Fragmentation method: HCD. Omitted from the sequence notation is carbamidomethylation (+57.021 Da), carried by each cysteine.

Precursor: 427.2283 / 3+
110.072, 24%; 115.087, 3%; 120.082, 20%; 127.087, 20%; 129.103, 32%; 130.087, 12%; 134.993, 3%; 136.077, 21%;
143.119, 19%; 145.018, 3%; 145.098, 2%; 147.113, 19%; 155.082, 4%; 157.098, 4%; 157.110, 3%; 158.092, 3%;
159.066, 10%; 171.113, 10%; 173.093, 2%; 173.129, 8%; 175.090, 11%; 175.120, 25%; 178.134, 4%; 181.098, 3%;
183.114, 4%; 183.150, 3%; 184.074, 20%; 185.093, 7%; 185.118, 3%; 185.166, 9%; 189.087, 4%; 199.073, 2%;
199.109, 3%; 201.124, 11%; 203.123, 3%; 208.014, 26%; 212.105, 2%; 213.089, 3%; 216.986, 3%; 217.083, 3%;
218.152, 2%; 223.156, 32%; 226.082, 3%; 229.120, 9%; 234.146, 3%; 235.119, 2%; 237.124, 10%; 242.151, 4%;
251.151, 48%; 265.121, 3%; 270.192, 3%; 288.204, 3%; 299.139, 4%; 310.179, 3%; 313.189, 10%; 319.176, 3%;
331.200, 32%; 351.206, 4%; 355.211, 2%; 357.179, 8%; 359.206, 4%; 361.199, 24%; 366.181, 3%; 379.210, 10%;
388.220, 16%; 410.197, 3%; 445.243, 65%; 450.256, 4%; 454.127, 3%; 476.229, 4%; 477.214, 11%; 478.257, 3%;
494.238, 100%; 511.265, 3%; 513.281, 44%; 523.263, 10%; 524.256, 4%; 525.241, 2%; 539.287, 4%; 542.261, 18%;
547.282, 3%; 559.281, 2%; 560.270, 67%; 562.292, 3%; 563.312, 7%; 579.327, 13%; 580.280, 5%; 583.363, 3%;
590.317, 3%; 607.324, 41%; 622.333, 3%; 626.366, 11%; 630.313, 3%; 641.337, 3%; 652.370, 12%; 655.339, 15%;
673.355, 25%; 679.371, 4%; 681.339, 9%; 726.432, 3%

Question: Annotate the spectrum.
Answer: imm. H (110.07), int(GP-CO) (127.09), y1-H2O (129.10), y1-NH3 (130.09), y1 (147.11), int(GP) (155.08), y3-H2O²⁺ (157.10), int(PS) (185.09), int(DI-CO) (201.12), int(GGP) (212.11), a2 (223.16), int(DI) (229.12), y2 (234.15), int(IQ) (242.15), b2 (251.15), int(GGPS) (299.14), y3-H2O (313.19), y3 (331.20), int(IQD) (357.18), b3-H2O (361.20), b3 (379.21), y4 (388.22), y5 (445.24), b4-H2O (476.23), b4-NH3 (477.21), b4 (494.24), y6-H2O (542.26), y6 (560.27), a5 (579.33), b5 (607.32), y7-H2O (655.34), y7 (673.36)

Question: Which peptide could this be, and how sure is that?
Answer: HIQDILN(+0.98)GGPSK (near certain)